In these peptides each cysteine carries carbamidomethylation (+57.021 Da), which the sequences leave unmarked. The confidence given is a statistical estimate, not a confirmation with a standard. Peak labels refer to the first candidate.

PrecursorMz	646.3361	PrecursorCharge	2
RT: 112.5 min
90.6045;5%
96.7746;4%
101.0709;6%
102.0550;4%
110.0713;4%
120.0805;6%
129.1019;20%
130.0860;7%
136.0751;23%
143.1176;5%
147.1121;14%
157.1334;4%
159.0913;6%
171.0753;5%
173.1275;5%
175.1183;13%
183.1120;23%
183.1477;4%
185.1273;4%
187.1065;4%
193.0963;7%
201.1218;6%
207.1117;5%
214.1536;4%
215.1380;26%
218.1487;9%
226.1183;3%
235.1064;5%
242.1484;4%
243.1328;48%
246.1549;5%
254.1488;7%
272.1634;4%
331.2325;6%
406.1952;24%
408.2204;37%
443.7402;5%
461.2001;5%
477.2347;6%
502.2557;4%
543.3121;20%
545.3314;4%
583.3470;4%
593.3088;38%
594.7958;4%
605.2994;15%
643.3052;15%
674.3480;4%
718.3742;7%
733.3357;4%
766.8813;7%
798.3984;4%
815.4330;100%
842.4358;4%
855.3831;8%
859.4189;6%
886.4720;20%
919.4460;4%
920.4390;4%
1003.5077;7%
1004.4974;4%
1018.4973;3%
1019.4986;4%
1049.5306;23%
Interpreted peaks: y1 at 175.1183; y5 at 605.2994; y6 at 718.3742; y7 at 815.4330; y7++ at 408.2204; y8 at 886.4720; y8++ at 443.7402; y9 at 1049.5306; b2 at 243.1328; b3 at 406.1952; b4 at 477.2347; y7-NH3 at 798.3984; a2 at 215.1380; int(YA-CO) at 207.1117; int(YA) at 235.1064; int(EYAP) at 461.2001; imm Q at 101.0709; imm E at 102.0550; imm Y at 136.0751
Call: LEYAPITQNSR [near certain, 99%]
Explained intensity: 54%
Measured neutral mass: 1290.658 Da
Stretches of unproven order: L1-E2, T7-S10

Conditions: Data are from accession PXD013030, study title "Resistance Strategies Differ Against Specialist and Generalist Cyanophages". Protease used: trypsin. Setup: Q Exactive, HCD.